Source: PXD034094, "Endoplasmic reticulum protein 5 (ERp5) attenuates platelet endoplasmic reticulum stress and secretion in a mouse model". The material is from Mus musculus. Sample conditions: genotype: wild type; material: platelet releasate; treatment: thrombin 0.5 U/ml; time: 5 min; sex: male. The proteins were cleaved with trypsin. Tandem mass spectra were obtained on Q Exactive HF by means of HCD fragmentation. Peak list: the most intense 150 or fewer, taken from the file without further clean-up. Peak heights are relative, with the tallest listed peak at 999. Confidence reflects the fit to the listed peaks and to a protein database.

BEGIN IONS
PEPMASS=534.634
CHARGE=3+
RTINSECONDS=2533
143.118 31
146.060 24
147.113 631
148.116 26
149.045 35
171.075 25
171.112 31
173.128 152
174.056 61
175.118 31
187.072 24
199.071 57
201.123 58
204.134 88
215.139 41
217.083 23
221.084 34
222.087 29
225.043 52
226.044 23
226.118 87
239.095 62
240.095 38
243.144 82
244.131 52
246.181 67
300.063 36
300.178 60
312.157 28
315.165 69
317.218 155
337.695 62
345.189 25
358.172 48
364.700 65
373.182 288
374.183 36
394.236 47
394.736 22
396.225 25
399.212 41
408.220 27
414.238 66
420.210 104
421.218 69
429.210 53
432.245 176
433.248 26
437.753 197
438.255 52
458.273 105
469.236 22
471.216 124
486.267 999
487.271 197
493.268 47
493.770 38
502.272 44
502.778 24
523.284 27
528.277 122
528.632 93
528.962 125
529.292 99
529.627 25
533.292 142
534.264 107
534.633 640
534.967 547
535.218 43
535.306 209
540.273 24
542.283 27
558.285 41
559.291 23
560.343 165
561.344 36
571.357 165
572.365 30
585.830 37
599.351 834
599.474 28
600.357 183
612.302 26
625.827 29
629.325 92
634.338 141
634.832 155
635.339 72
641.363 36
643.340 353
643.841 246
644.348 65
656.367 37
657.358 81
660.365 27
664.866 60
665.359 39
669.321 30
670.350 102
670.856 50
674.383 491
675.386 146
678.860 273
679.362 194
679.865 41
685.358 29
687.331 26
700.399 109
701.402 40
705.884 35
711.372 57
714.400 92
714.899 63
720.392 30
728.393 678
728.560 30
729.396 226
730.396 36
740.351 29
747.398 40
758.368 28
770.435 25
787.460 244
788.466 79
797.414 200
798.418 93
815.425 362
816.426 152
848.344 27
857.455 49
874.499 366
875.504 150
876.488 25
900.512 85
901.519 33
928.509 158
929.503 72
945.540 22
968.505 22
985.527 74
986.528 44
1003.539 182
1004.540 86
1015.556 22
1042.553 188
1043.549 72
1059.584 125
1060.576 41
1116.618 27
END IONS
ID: RSELLESLNKDAVK [very high]
Modified residues: none; Calculated mass: 1600.8784 Da; Precursor neutral mass: 1600.880 Da
Peak annotations: y1+ 147.113, y2+ 246.181, y3+ 317.218, y4+ 432.245, y5+ 560.343, y6+ 674.383, y6++ 337.695, y7+ 787.460, y7++ 394.236, y8+ 874.499, y8++ 437.753, y9+ 1003.539, y9++ 502.272, y10+ 1116.618, b3+ 373.182, b4+ 486.267, b5+ 599.351, b5++ 300.178, b6+ 728.393, b6++ 364.700, b7+ 815.425, b7++ 408.220, b8+ 928.509, b9+ 1042.553, b10++ 585.830, b11++ 643.340, b12++ 678.860, y4-H2O+ 414.238, y6-H2O+ 656.367, y6-NH3+ 657.358, y7-NH3+ 770.435, y9-H2O+ 985.527, y9-H2O++ 493.268, b4-NH3+ 469.236, b6-NH3+ 711.372, b7-H2O+ 797.414, b7-H2O++ 399.212, b11-H2O++ 634.338, b11-NH3++ 634.832, b12-NH3++ 670.350, a3+ 345.189, a4+ 458.273, a5+ 571.357, a6+ 700.399, a8+ 900.512, precursor-H2O+++ 528.632, precursor-NH3+++ 528.962, precursor+++ 534.633, int. AV-CO 143.118, int. AV 171.112, int. SL-CO 173.128, int. DA 187.072, int. SE-H2O 199.071, int. SL 201.123, int. SE 217.083, int. NK 243.144, int. KD 244.131, int. SLN 315.165, int. NKD 358.172, int. NKDA 429.210, y1+ isotope 148.116, b3+ isotope 374.183, y7++ isotope 394.736, y4+ isotope 433.248, y8++ isotope 438.255, b4+ isotope 487.271, y9-H2O++ isotope 493.770, y9++ isotope 502.778, precursor-NH3+++ isotope 529.292, precursor-NH3+++ 2nd isotope 529.627, precursor+++ isotope 534.967, precursor+++ 2nd isotope 535.306, y5+ isotope 561.344, a5+ isotope 572.365, b5+ isotope 600.357, b11-NH3++ isotope 635.339, b11++ isotope 643.841, b11++ 2nd isotope 644.348, b12-NH3++ isotope 670.856, y6+ isotope 675.386, b12++ isotope 679.362, b12++ 2nd isotope 679.865, a6+ isotope 701.402, b6+ isotope 729.396, b6+ 2nd isotope 730.396, y7+ isotope 788.466, b7-H2O+ isotope 798.418, b7+ isotope 816.426, y8+ isotope 875.504, a8+ isotope 901.519, y9-H2O+ isotope 986.528, y9+ isotope 1004.540, b9+ isotope 1043.549